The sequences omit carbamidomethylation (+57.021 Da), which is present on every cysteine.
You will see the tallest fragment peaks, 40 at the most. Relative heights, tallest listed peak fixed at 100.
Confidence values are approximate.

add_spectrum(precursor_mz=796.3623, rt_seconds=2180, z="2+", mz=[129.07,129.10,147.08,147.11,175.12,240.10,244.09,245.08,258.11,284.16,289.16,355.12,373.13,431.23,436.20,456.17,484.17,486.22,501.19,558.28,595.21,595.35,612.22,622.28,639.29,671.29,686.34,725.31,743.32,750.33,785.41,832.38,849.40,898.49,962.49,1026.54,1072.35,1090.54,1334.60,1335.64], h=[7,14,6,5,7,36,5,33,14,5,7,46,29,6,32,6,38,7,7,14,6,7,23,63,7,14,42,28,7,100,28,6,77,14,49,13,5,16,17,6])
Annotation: y_5 at 750.33, y_6 at 849.40, y_4 at 622.28, y_7 at 962.49, b_3-H2O at 355.12, y_5-CH4SO at 686.34, b_4-H2O at 484.17, b_2-H2O at 240.10, int DE at 245.08, y_3 at 436.20, b_3 at 373.13, y_6-CH4SO at 785.41, b_6-H2O at 725.31, b_5-H2O at 612.22, y_10 at 1334.60, y_8 at 1090.54, b_2 at 258.11, y_7-CH4SO at 898.49, y_4-CH4SO at 558.28, y_2 at 289.16, y_1 at 175.12, int DEQL at 486.22, b_6 at 743.32, int QDEQ at 501.19, int QD at 244.09
Top hit: EQDEQLVQWM[+15.9949]NR (99%)
Mods: oxidation on M10
Monoisotopic mass: 1590.7097 Da
Share of listed intensity explained: 87%
Cleavages seen: 10 of 11
Organism: Homo sapiens
Observed mass: 1590.710 Da
Order not shown by the fragments: E1-Q2

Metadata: The sample comes from Homo sapiens. For digestion, trypsin was used. Ion dissociation was performed by HCD.